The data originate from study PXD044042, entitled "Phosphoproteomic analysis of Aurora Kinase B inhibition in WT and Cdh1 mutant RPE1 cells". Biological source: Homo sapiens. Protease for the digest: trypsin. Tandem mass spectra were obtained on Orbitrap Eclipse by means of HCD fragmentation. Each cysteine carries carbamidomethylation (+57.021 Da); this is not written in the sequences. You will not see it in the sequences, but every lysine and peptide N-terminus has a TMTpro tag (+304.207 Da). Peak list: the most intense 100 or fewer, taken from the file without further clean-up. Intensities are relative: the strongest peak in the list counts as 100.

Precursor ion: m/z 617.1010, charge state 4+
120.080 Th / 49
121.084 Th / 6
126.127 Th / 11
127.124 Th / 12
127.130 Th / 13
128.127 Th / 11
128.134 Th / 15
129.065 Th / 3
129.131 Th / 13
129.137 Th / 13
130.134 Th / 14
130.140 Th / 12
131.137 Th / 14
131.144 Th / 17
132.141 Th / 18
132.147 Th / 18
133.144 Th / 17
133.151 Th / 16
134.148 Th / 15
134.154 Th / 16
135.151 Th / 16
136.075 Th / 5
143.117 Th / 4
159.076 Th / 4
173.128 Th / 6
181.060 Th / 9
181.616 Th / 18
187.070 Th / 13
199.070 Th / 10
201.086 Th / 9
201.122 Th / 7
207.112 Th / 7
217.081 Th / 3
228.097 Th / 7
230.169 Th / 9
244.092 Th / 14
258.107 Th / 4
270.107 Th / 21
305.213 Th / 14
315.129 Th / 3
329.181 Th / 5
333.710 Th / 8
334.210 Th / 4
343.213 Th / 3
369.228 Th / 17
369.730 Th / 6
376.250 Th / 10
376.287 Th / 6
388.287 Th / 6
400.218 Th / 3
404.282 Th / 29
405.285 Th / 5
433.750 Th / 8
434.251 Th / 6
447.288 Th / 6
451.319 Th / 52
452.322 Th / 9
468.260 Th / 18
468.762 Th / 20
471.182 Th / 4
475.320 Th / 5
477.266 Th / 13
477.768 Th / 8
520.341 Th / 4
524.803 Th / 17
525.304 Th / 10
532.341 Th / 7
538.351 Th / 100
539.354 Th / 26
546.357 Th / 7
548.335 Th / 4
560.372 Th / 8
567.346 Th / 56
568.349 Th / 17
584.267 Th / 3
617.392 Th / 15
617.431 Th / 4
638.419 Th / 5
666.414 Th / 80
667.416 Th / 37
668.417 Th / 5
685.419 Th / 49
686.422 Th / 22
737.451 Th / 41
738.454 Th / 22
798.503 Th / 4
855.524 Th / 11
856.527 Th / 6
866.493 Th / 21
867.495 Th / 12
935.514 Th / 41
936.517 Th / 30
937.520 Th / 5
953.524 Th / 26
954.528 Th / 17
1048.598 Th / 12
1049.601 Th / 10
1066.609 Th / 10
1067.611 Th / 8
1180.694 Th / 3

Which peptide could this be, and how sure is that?
1. VYVAESLISSAGEGLFSK	almost certain

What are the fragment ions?
- imm(F), 120.080
- imm(F) iso1, 121.084
- reporter ion, 126.127
- reporter ion, 127.124
- reporter ion, 127.130
- reporter ion, 128.127
- reporter ion, 128.134
- int(AG), 129.065
- reporter ion, 129.131
- reporter ion, 129.137
- reporter ion, 130.134
- reporter ion, 130.140
- reporter ion, 131.137
- reporter ion, 131.144
- reporter ion, 132.141
- reporter ion, 132.147
- reporter ion, 133.144
- reporter ion, 133.151
- reporter ion, 134.148
- reporter ion, 134.154
- reporter ion, 135.151
- imm(Y), 136.075
- int(SA), 159.076
- int(SL-CO), 173.128
- int(GE), 187.070
- int(ES-H2O), 199.070
- int(AE), 201.086
- int(SL), 201.122
- int(ES), 217.081
- int(GEG), 244.092
- int(AGE), 258.107
- cleaved tag, 305.213
- int(AGEG), 315.129
- y3++, 343.213
- a1, 376.287
- b1, 404.282
- b1 iso1, 405.285
- y1, 451.319
- y1 iso1, 452.322
- y2-H2O, 520.341
- y2, 538.351
- y2 iso1, 539.354
- b2, 567.346
- b2 iso1, 568.349
- a3, 638.419
- b3, 666.414
- b3 iso1, 667.416
- b3 iso2, 668.417
- y3, 685.419
- y3 iso1, 686.422
- b4, 737.451
- b4 iso1, 738.454
- y4, 798.503
- y5, 855.524
- y5 iso1, 856.527
- b5, 866.493
- b5 iso1, 867.495
- b6-H2O, 935.514
- b6-H2O iso1, 936.517
- b6-H2O iso2, 937.520
- b6, 953.524
- b6 iso1, 954.528
- b7-H2O, 1048.598
- b7-H2O iso1, 1049.601
- b7, 1066.609
- b7 iso1, 1067.611

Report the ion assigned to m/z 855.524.
m/z 855.524 = y5; the last 5 residues (GLFSK), charge 1+.

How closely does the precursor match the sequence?
Error in ppm: +1.6 (calculated m/z 617.1000).

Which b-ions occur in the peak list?
b1, b2, b3, b4, b5, b6 and b7.